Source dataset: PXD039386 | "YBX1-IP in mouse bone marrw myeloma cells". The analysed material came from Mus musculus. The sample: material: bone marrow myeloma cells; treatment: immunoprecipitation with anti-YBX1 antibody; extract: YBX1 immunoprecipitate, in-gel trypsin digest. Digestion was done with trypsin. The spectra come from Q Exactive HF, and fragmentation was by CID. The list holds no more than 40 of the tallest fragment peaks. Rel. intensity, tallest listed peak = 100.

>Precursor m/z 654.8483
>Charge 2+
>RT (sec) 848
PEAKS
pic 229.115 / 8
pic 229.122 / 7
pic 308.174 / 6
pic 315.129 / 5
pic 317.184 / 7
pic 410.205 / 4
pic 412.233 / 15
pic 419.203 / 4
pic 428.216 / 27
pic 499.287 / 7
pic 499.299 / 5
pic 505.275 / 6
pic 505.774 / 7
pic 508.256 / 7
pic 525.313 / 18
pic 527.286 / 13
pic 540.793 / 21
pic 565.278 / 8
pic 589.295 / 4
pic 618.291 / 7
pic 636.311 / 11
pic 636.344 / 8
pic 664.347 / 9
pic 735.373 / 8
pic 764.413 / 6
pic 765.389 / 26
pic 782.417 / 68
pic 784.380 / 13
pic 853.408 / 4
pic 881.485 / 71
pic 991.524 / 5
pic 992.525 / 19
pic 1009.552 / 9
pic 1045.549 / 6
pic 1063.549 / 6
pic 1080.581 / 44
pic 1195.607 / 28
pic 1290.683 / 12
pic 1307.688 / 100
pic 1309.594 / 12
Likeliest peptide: LDAQVQELH[Carbamidomethyl]AK
Confidence in the match: more likely than not
Precursor neutral mass: 1307.682 Da
Peak labels: 412.233 y3, 525.313 y4, 782.417 y6, 881.485 y7, 1009.552 y8, 505.275 y8²⁺, 1080.581 y9, 540.793 y9²⁺, 1195.607 y10, 229.115 b2, 428.216 b4, 527.286 b5, 784.380 b7, 636.344 y5-H2O, 764.413 y6-H2O, 765.389 y6-NH3, 991.524 y8-H2O, 992.525 y8-NH3, 1063.549 y9-NH3, 589.295 y10-H2O²⁺, 410.205 b4-H2O, 499.287 a5, 308.174 LH[Carbamidomethyl] internal, 315.129 DAQ internal, 565.278 QELH[Carbamidomethyl] internal, 505.774 y8²⁺ 13C